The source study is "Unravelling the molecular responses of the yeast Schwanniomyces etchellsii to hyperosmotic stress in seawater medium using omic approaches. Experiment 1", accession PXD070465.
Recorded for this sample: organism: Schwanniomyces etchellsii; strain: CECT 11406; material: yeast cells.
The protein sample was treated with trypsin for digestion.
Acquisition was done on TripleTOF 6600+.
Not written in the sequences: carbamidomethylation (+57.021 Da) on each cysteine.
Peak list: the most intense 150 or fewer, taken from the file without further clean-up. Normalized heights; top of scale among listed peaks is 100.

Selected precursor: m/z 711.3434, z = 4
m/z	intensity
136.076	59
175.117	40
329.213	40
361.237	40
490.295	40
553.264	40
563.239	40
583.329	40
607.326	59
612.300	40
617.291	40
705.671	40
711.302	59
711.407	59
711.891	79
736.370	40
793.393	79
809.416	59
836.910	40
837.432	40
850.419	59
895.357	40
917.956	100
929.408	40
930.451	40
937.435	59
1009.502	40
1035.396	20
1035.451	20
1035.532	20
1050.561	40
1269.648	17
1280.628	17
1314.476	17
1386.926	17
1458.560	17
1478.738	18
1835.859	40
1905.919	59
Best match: GHFGPLNTIAVHPDGTGYASGGEDGFIR, probability 90%
Formula: C126H184N36O40; Theoretical neutral mass: 2841.3471 Da; Error: -0.9 ppm; Share of listed intensity explained: 36%; Bonds covered: 7 of 27; Residues whose order the peaks leave open: G1-Y18, D24-I27
What each peak is: 136.076 immonium Y; 175.117 y1; 607.326 y5; 612.300 b18+++; 736.370 y6; 793.393 y7; 850.419 y8; 917.956 b18++; 937.435 y9; 1905.919 b19